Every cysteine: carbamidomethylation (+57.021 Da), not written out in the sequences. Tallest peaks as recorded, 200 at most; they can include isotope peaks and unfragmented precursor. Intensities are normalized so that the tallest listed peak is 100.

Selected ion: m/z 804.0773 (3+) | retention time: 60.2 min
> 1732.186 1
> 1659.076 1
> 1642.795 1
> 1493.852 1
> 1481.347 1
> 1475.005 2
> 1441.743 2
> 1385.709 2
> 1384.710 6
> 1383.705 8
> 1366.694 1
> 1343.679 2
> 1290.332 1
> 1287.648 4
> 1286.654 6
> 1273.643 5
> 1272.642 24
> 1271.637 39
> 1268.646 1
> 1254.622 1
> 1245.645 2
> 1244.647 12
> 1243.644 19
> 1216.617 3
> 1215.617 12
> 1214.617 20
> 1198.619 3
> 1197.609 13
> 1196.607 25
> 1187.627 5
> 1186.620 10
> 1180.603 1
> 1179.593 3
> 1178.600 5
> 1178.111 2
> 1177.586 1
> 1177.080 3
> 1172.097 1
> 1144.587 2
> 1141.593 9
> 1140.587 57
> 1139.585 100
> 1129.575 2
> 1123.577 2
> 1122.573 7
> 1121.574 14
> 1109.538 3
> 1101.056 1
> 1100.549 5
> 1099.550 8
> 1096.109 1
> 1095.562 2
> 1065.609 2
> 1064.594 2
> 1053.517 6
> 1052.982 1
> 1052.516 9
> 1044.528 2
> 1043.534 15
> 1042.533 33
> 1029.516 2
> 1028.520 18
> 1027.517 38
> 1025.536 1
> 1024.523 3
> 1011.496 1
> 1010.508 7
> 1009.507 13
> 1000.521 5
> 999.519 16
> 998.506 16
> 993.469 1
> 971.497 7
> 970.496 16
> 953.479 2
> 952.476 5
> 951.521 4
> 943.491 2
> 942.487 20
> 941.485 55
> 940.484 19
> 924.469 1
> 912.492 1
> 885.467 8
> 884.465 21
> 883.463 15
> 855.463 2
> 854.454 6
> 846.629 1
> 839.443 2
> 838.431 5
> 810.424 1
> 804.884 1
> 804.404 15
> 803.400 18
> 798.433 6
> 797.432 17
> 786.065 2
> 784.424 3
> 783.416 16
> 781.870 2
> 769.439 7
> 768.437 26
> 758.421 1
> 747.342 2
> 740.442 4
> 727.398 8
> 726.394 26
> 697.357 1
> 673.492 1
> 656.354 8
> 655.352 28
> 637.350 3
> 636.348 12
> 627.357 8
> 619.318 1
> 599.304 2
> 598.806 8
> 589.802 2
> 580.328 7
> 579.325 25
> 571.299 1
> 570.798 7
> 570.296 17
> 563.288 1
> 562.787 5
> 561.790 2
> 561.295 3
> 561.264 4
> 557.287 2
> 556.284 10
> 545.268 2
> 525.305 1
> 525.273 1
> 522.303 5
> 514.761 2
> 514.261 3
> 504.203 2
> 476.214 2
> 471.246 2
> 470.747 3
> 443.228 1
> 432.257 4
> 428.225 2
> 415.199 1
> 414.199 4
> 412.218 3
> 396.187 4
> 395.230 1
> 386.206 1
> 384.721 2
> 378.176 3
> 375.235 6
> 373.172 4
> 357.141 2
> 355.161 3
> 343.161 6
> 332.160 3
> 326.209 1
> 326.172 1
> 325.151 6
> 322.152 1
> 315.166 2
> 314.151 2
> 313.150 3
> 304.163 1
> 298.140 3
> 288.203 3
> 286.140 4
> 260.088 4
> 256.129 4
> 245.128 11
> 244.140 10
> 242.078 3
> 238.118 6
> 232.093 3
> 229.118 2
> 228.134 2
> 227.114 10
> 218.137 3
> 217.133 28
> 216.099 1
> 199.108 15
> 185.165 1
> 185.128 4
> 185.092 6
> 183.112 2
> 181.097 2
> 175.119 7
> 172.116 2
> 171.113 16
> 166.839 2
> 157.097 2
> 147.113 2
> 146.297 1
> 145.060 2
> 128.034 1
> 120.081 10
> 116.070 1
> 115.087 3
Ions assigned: 120.081 -> imm(F), 216.099 -> internal GSA, 227.114 -> b2-17, 238.118 -> internal PTG-18, 244.140 -> b2, 256.129 -> internal PTG, 313.150 -> internal PSQ, 314.151 -> internal SPF-18, 315.166 -> internal SQV, 332.160 -> internal SPF, 343.161 -> internal PTGS, 384.721 -> b7^2, 412.218 -> internal PSQV, 414.199 -> internal PTGSA, 415.199 -> internal PTGSA+i, 428.225 -> b4, 432.257 -> y4, 443.228 -> internal PFPT, 525.273 -> b10-18^2, 525.305 -> internal PSQVL, 556.284 -> b5, 557.287 -> b5+i, 561.264 -> internal PTGSAF, 579.325 -> y5, 580.328 -> y5+i, 589.802 -> y12-18^2, 598.806 -> y12^2, 599.304 -> y12^2+i, 619.318 -> y6-17, 627.357 -> a6, 636.348 -> y6, 637.350 -> y6+i, 655.352 -> b6, 656.354 -> b6+i, 740.442 -> a7, 768.437 -> b7, 769.439 -> b7+i, 783.416 -> y7, 784.424 -> y7+i, 854.454 -> y8, 855.463 -> a8, 883.463 -> b8, 941.485 -> y9, 942.487 -> y9+i, 943.491 -> y9+2i, 970.496 -> b9, 971.497 -> b9+i, 998.506 -> y10, 1099.550 -> y11, 1100.549 -> y11+i, 1178.600 -> y12-18, 1179.593 -> y12-18+i, 1180.603 -> y12-18+2i, 1186.620 -> a11, 1187.627 -> a11+i, 1196.607 -> y12, 1197.609 -> y12+i, 1198.619 -> y12+2i, 1214.617 -> b11, 1215.617 -> b11+i, 1216.617 -> b11+2i, 1343.679 -> y13, 1642.795 -> y16
Interpretation: SRPSQVLDSPFPTGSAFGFSLRG, secure
PTMs: none
Elemental formula: C108H164N30O33
Precursor error: +1.0 ppm
Explained intensity: 35%
Bond coverage: 17 of 22
Protein match: Integrin alpha-IIb (ITGA2B, P08514)
Species: Homo sapiens

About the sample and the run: Sample: Homo sapiens. The sample: clinical group: histologically normal; time: adult; material: platelets; extract: SDS-PAGE gel protein fractionation; method: gel fractionation, LTQ Orbitrap Velos; fraction: 35. Which fragmentation method? HCD.